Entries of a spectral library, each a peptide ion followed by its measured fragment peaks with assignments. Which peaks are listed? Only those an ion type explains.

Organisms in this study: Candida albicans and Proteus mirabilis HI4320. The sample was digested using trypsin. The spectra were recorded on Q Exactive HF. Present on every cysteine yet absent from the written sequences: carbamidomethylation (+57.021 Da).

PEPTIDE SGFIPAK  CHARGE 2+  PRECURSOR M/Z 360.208
mz: 120.081, i: 100, annotation: imm. F
mz: 129.102, i: 24, annotation: y1-H2O
mz: 130.086, i: 22, annotation: y1-NH3
mz: 141.102, i: 15, annotation: internal-PA-CO
mz: 145.061, i: 10, annotation: b2
mz: 147.113, i: 37, annotation: y1
mz: 169.097, i: 15, annotation: internal-PA
mz: 183.150, i: 3, annotation: internal-IP-CO
mz: 200.140, i: 4, annotation: y2-H2O
mz: 211.144, i: 4, annotation: internal-IP
mz: 218.150, i: 24, annotation: y2
mz: 274.119, i: 3, annotation: b3-H2O
mz: 292.130, i: 5, annotation: b3
mz: 315.202, i: 71, annotation: y3
mz: 428.285, i: 9, annotation: y4
Certainty: high

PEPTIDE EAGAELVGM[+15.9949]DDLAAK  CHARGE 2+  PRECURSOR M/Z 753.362
mz: 129.066, i: 39, annotation: internal-AG
mz: 129.102, i: 24, annotation: y1-H2O
mz: 130.086, i: 18, annotation: y1-NH3
mz: 147.112, i: 23, annotation: y1
mz: 173.092, i: 33, annotation: a2
mz: 183.076, i: 59, annotation: b2-H2O
mz: 185.163, i: 9, annotation: internal-LV-CO
mz: 200.103, i: 17, annotation: internal-AGA
mz: 200.139, i: 6, annotation: y2-H2O
mz: 201.087, i: 49, annotation: b2
mz: 213.159, i: 8, annotation: internal-LV
mz: 215.138, i: 10, annotation: internal-EL-CO
mz: 218.149, i: 32, annotation: y2
mz: 240.097, i: 16, annotation: b3-H2O
mz: 243.133, i: 13, annotation: internal-EL
mz: 258.108, i: 100, annotation: b3
mz: 289.186, i: 44, annotation: y3
mz: 311.134, i: 90, annotation: b4-H2O
mz: 314.170, i: 15, annotation: internal-AEL
mz: 329.145, i: 29, annotation: b4
mz: 344.146, i: 9, annotation: internal-DDL
mz: 371.193, i: 19, annotation: internal-GAEL
mz: 402.270, i: 43, annotation: y4
mz: 415.180, i: 10, annotation: internal-DDLA
mz: 430.191, i: 6, annotation: a5
mz: 435.117, i: 17, annotation: internal-GM[+15.9949]DD
mz: 440.177, i: 53, annotation: b5-H2O
mz: 458.185, i: 21, annotation: b5
mz: 517.298, i: 29, annotation: y5
mz: 543.275, i: 8, annotation: a6
mz: 553.258, i: 10, annotation: b6-H2O
mz: 571.273, i: 14, annotation: b6
mz: 632.321, i: 18, annotation: y6
mz: 715.355, i: 11, annotation: y7-CH4SO
mz: 772.381, i: 86, annotation: y8-CH4SO
mz: 779.359, i: 7, annotation: y7
mz: 836.378, i: 75, annotation: y8
mz: 871.451, i: 46, annotation: y9-CH4SO
mz: 935.446, i: 46, annotation: y9
mz: 984.529, i: 29, annotation: y10-CH4SO
mz: 1048.524, i: 19, annotation: y10
mz: 1113.571, i: 16, annotation: y11-CH4SO
mz: 1241.627, i: 6, annotation: y13-CH4SO
Certainty: high

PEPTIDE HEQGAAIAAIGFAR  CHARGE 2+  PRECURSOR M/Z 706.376
mz: 120.081, i: 32, annotation: imm. F
mz: 129.066, i: 9, annotation: internal-GA
mz: 158.093, i: 10, annotation: y1-NH3
mz: 175.119, i: 35, annotation: y1
mz: 200.103, i: 6, annotation: internal-GAA
mz: 239.114, i: 74, annotation: a2
mz: 246.158, i: 5, annotation: y2
mz: 249.098, i: 46, annotation: b2-H2O
mz: 256.166, i: 5, annotation: internal-AAI
mz: 267.109, i: 100, annotation: b2
mz: 276.135, i: 6, annotation: internal-GFA
mz: 313.189, i: 9, annotation: internal-GAAI
mz: 327.202, i: 5, annotation: internal-AAIA
mz: 328.163, i: 6, annotation: internal-QGAA
mz: 377.157, i: 51, annotation: b3-H2O
mz: 389.220, i: 7, annotation: internal-AIGF
mz: 393.226, i: 5, annotation: y3
mz: 395.170, i: 8, annotation: b3
mz: 450.247, i: 16, annotation: y4
mz: 523.229, i: 8, annotation: b5
mz: 563.338, i: 6, annotation: y5
mz: 566.273, i: 7, annotation: a6
mz: 594.264, i: 12, annotation: b6
mz: 634.366, i: 15, annotation: y6
mz: 688.370, i: 7, annotation: y7-NH3
mz: 818.485, i: 23, annotation: y8
mz: 889.522, i: 28, annotation: y9
mz: 960.563, i: 14, annotation: y10
mz: 1017.586, i: 51, annotation: y11
mz: 1128.615, i: 22, annotation: y12-NH3
mz: 1145.646, i: 72, annotation: y12
mz: 1256.664, i: 6, annotation: y13-H2O
mz: 1274.688, i: 42, annotation: y13
Certainty: high